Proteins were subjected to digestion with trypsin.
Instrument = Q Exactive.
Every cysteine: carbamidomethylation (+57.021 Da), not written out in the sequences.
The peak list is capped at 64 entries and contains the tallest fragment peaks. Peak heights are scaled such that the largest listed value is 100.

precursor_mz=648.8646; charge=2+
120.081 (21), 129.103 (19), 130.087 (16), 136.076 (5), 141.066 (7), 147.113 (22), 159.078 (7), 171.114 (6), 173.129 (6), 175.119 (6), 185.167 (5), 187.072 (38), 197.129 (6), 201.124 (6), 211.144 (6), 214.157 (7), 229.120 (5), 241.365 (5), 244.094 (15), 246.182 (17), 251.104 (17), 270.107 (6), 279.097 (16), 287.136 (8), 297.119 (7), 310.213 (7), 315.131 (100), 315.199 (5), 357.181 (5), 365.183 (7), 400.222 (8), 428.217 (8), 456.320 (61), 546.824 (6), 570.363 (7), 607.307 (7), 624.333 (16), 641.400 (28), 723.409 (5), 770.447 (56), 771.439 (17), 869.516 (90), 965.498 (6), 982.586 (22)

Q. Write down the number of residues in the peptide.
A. Its length is 12 residues.

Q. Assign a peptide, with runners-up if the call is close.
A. ADQIVEANPLVK, 99%

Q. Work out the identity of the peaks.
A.
m/z 129.103: y1-H2O
m/z 130.087: y1-NH3
m/z 147.113: y1
m/z 159.078: a2
m/z 187.072: b2
m/z 201.124: int VE-CO
m/z 211.144: int PL
m/z 229.120: int VE
m/z 244.094: int DQ
m/z 246.182: y2
m/z 287.136: a3
m/z 297.119: b3-H2O
m/z 310.213: int PLV
m/z 315.131: b3
m/z 357.181: int DQI
m/z 400.222: a4
m/z 428.217: b4
m/z 456.320: y4
m/z 546.824: y10-H2O^2
m/z 570.363: y5
m/z 641.400: y6
m/z 770.447: y7
m/z 869.516: y8

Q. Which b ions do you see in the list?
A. b2, b3 and b4.